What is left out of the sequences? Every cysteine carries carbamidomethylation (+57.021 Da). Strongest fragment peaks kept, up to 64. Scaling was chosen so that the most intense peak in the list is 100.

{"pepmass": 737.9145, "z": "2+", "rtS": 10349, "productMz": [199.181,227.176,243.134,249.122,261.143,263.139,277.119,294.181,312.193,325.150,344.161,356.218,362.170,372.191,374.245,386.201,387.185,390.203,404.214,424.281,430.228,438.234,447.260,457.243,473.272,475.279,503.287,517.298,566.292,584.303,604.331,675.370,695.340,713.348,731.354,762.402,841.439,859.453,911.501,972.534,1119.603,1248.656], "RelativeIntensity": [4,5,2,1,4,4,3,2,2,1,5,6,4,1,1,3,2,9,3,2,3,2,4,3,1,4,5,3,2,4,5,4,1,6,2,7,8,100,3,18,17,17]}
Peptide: ILEFLPSASLQEK
Reliability: near certain
Competing matches: none
Mods: none
Elemental formula: C68H111N15O21
Calculated mass: 1473.8079 Da
Precursor error: +4.4 ppm
Bonds covered: 9 of 12
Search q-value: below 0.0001
From protein: SAG-related sequence SRS22I (TGRH88_031980, A0A7J6K9V6)
Residues: 85-97
Organism: Toxoplasma gondii
Assignments:
y3	404.214
y4	517.298
y5	604.331
y6	675.370
y7	762.402
y8	859.453
y8^2	430.228
y9	972.534
y10	1119.603
y11	1248.656
b2	227.176
b3	356.218
b4	503.287
y3-H2O	386.201
y3-NH3	387.185
y8-H2O	841.439
a2	199.181
int. LE	243.134
int. EF-CO	249.122
int. EF	277.119
int. LEF-H2O	372.191
int. LEF	390.203
int. PSASLQ	584.303

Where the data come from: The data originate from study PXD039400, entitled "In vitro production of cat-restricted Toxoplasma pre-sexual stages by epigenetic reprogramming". Species in the dataset: Homo sapiens and Toxoplasma gondii RH. Conditions of this sample: strain: RH AP2XII-1 mAID / AP2XI-2 mAID; material: infected human foreskin fibroblast cells; genotype: AP2XII-1 and AP2XI-2 conditional double knockdown (auxin-inducible degron); treatment: indole-3-acetic acid (AP2 depletion); time: 48 h; medium: DMEM with 10% fetal bovine serum. For digestion, trypsin was used. Data acquired on Q Exactive HF.